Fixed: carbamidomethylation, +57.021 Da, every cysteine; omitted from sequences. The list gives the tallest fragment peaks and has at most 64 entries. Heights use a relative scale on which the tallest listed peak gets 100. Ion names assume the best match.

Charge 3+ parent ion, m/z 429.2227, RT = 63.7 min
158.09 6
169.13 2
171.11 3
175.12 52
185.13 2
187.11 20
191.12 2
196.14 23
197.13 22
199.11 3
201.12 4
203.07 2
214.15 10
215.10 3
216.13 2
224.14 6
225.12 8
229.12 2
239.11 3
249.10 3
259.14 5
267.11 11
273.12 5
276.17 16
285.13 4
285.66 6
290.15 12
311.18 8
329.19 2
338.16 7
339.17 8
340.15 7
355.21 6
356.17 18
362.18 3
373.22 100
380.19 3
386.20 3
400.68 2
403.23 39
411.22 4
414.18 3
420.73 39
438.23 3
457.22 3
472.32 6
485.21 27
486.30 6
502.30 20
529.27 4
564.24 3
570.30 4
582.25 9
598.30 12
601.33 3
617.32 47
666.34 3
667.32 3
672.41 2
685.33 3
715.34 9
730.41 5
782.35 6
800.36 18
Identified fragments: 175.12 is y1; 276.17 is y2; 373.22 is y3; 187.11 is y3^2; 486.30 is y4; 601.33 is y5; 356.17 is b3; 485.21 is b4; 598.30 is b5; 685.33 is b6; 800.36 is b7; 400.68 is b7^2; 457.22 is b8^2; 158.09 is y1-NH3; 259.14 is y2-NH3; 355.21 is y3-H2O; 338.16 is b3-H2O; 667.32 is b6-H2O; 782.35 is b7-H2O; 191.12 is a2; 570.30 is a5; 171.11 is int(PT-CO); 199.11 is int(PT); 201.12 is int(IS); 203.07 is int(SD); 229.12 is int(DI); 239.11 is int(HE-CO); 249.10 is int(HE-H2O); 267.11 is int(HE); 285.13 is int(FH); 362.18 is int(HEI-H2O); 380.19 is int(HEI); 414.18 is int(FHE)
Candidate peptides:
1. AFHEISDIPTR (0.99)
Mods: none; Molecular formula: C57H88N16O18; Matched intensity: 52%; Cleavages seen: 8 of 10; Measured neutral mass: 1284.646 Da; Order taken from the database: A1-H3

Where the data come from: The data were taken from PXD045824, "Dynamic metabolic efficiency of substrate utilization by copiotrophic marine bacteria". Organisms in this study: Alteromonas macleodii and Ruegeria pomeroyi DSS-3. Conditions of this sample: strain: DSS-3; material: cells; medium: acetate. Protease: trypsin. Source instrument: Orbitrap Fusion.